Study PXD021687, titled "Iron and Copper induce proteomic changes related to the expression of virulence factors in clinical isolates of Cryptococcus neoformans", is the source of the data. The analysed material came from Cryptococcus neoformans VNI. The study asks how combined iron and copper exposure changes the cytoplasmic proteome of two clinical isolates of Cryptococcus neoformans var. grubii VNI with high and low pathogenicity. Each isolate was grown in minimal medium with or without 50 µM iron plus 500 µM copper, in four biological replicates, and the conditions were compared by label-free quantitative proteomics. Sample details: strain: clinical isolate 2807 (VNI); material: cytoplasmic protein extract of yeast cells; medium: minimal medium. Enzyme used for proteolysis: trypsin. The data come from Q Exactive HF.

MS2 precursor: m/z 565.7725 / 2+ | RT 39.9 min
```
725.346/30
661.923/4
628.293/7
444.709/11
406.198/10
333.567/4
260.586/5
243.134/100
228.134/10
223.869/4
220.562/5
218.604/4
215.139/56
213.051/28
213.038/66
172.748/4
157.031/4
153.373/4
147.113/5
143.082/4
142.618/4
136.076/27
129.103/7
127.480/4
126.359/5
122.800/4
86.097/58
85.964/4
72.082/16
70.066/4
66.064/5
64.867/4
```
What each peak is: y1 +K at 147.113, y6 at 628.293, y7 +P at 725.346, y8++ +Y at 444.709, b2 +IE at 243.134, b3 +Y at 406.198, y1-H2O at 129.103, a2 at 215.139, imm P at 70.066, imm L/I at 86.097, imm Y at 136.076
Hits:
1. IEYPSGSYSK | highly likely, 90%
Molecular formula: C51H75N11O18
Intensity explained: 62%
Bonds covered: 4 of 9
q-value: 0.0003
Protein: Alginate lyase (CNAG_03413, J9VQ85)
Position in protein: 142-151
Protein's organism: Cryptococcus neoformans
Residues the ladder does not order: I1-E2, S5-S9